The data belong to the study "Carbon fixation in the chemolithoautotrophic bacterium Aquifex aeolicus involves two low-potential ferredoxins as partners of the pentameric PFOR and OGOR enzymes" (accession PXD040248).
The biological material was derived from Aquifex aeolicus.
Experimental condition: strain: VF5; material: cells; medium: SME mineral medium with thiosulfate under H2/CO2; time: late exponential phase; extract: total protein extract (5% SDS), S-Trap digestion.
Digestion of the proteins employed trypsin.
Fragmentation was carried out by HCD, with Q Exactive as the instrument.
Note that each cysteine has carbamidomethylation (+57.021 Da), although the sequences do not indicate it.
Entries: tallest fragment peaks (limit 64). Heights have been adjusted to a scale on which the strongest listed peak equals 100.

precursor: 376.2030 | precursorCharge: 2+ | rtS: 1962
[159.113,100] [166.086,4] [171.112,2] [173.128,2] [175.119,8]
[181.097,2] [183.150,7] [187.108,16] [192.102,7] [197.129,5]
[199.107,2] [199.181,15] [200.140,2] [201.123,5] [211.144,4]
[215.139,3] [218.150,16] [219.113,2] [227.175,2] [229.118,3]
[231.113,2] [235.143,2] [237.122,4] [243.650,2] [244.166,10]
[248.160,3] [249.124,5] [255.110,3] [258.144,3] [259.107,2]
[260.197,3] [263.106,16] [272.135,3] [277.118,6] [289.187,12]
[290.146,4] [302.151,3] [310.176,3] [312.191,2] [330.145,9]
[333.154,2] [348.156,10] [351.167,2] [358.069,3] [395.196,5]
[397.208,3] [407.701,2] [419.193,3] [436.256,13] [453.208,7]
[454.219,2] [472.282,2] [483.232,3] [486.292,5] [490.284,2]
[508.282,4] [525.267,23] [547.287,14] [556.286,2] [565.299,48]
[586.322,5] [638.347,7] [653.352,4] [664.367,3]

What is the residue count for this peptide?
Residue count: 7.

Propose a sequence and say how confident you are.
1) SVEFAAK, 0.99

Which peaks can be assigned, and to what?
218.15 [y2 +AK] | 289.19 [y3 +A] | 436.26 [y4 +F] | 565.30 [y5 +E] | 664.37 [y6 +V] | 187.11 [b2 +SV] | 200.14 [y2-H2O] | 201.12 [y2-NH3] | 547.29 [y5-H2O] | 159.11 [a2] | 219.11 [internal-FA] | 229.12 [internal-VE] | 249.12 [internal-EF-CO] | 259.11 [internal-EF-H2O] | 277.12 [internal-EF] | 330.15 [internal-EFA-H2O] | 348.16 [internal-EFA] | 419.19 [internal-EFAA]

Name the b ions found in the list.
b2.

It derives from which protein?
Aspartokinase (lysC, O67221), residues 214 to 220.

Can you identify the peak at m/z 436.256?
For m/z 436.256, the assignment is y4: the last 4 residues (FAAK), charge 1+.